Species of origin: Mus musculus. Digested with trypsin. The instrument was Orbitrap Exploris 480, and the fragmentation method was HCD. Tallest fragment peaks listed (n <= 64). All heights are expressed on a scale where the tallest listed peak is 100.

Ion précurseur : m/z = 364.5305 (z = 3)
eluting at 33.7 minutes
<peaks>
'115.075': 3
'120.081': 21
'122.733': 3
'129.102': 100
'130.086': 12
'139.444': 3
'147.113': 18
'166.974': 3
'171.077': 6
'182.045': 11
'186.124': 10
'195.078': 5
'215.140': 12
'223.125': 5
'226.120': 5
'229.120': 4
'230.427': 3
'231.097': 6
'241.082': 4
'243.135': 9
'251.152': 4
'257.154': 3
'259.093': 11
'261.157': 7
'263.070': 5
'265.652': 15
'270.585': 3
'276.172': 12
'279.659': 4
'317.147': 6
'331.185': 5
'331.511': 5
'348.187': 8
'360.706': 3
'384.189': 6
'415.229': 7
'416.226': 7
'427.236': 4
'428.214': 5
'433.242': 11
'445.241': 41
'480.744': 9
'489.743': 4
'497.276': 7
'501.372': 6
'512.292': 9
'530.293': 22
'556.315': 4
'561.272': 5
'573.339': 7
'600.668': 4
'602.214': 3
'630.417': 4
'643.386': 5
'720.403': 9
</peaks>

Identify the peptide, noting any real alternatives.
IEEFKPSNK, 0.99

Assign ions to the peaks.
mz,ion
120.081,Imm-F
129.102,y1-H2O
130.086,y1-NH3
147.113,y1
215.140,a2
223.125,y4++
243.135,b2
261.157,y2
348.187,y3
360.706,y6++
416.226,y7-H2O++
427.236,y4-H2O
428.214,y4-NH3
445.241,y4
480.744,y8-H2O++
489.743,y8++
556.315,y5-NH3
573.339,y5
720.403,y6

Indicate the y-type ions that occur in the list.
y1, y2, y3, y4, y5, y6 and y8.

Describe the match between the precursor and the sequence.
The expected m/z is 364.5292, making the error +3.5 ppm.

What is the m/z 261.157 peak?
Ion: y2. m/z: 261.157. Corresponds to the last 2 residues (NK), charge 1+.

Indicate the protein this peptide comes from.
Ubiquitin-like modifier-activating enzyme 6 (Uba6, Q8C7R4), residues 792 to 800.